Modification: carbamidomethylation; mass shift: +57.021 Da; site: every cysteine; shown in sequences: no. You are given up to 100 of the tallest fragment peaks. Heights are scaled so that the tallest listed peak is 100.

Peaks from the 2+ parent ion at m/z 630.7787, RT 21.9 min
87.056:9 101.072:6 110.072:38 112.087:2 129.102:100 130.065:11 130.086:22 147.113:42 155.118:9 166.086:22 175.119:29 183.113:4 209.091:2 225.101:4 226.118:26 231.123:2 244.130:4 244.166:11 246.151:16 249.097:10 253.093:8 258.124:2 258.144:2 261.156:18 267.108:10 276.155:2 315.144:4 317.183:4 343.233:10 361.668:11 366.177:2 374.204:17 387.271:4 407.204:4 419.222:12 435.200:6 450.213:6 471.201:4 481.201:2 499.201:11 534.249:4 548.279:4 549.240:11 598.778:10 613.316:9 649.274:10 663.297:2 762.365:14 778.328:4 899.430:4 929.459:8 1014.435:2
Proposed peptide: VM[+15.9949]DHLDDGTNK
Estimated confidence: 0.99
Modified residues: oxidation on M2 | Molecular formula: C50H81N15O21S | Monoisotopic mass: 1259.5452 Da | Mass error: -1.9 ppm | Intensity explained: 56% | Bond coverage: 8 of 10 | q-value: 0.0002
Peaks accounted for:
mz,ion
129.102,y1-H2O
147.113,y1
110.072,H immonium
130.086,y1-NH3
261.156,y2
762.365,y7
419.222,y4
499.201,b4
598.778,precursor-CH4SO++
649.274,y6
87.056,N immonium
450.213,y8++
435.200,b4-CH4SO
899.430,y8
183.113,b2-CH4SO
471.201,a4
244.130,y2-NH3
548.279,b5-CH4SO
534.249,y5
1014.435,y9
481.201,internal-DHLD
366.177,internal-DHL

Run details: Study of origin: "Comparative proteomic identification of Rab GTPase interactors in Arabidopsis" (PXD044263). The sample analysed here came from Arabidopsis thaliana. Conditions of this sample: strain: Col-0; material: roots; treatment: naphthyl acetic acid; dose: 5 µM; time: 3 days after treatment (17 days growth); medium: 0.3x Murashige and Skoog, 1% sucrose, liquid; extract: anti-GFP co-immunoprecipitation of crosslinked microsomes. The enzyme used for digestion was trypsin. These spectra were measured on Q Exactive.